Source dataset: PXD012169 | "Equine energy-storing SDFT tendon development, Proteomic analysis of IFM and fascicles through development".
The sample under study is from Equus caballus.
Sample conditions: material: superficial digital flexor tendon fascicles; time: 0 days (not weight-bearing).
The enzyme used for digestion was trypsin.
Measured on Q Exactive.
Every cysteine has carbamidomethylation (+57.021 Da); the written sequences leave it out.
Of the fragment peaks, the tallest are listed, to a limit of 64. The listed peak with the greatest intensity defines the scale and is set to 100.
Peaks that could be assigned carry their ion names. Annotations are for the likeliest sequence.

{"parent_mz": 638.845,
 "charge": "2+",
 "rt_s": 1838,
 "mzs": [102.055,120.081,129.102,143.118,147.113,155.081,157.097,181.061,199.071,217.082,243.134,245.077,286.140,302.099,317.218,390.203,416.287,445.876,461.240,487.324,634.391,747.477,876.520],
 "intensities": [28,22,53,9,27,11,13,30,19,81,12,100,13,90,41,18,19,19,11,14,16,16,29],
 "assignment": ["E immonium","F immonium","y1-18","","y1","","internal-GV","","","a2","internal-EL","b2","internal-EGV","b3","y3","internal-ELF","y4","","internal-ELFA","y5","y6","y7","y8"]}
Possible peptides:
1. DEGVELFAVGIK [99%]
Modifications: none | Elemental formula: C58H93N13O19 | Calculated mass: 1275.6711 Da | Share of listed intensity explained: 87% | Bonds covered: 9 of 11 | Protein: Collagen alpha-1(XII) chain (COL12A1, A0A3Q2HPX3) | Protein's organism: Equus caballus | Measured neutral mass: 1275.675 Da